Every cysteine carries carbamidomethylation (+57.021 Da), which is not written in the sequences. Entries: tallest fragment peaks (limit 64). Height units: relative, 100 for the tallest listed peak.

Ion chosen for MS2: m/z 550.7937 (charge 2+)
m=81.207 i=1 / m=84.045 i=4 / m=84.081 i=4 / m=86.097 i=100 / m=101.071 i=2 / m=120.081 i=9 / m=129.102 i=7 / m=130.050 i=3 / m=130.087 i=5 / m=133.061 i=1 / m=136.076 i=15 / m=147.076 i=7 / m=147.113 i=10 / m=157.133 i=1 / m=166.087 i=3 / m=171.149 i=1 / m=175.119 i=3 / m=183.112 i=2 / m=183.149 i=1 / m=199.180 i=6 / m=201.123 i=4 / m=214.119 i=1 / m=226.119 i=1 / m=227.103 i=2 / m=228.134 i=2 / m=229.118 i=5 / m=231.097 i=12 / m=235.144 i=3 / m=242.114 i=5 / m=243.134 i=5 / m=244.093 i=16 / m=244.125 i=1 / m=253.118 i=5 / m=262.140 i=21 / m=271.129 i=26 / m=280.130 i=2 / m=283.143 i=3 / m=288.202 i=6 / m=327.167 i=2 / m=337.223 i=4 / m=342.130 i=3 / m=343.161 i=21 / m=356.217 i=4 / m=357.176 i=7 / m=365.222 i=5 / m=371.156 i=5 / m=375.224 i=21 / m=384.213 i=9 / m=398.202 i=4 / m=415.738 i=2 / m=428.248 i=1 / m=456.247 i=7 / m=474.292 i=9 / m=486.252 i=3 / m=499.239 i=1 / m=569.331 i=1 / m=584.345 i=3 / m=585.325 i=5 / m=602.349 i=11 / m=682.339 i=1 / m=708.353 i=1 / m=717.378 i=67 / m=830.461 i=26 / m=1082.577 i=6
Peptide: (fo)-ELIDQVLDK
Conf.: 80%
Observed mass: 1099.573 Da
What each peak is: 84.045: imm(E-18) | 84.081: imm(K-17) | 86.097: imm(L/I) | 101.071: imm(Q) | 129.102: y1-18 | 130.050: a1 | 130.087: y1-17 | 147.113: y1 | 201.123: internal-ID-28 | 228.134: internal-QV | 229.118: internal-ID | 243.134: a2 | 244.093: internal-DQ | 253.118: b2-18 | 262.140: y2 | 271.129: b2 | 343.161: internal-DQV | 356.217: a3 | 357.176: internal-IDQ | 375.224: y3 | 384.213: b3 | 415.738: y7^2 | 456.247: internal-IDQV | 474.292: y4 | 499.239: b4 | 584.345: y5-18 | 585.325: y5-17 | 602.349: y5 | 708.353: b6-18 | 717.378: y6 | 830.461: y7

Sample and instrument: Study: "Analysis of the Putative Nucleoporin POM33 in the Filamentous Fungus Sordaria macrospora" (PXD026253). The sample was obtained from Sordaria macrospora. Protein cleavage by trypsin. The instrument was Q Exactive HF. Fragment m/z values are singly charged equivalents where a charge could be assigned, and as recorded otherwise.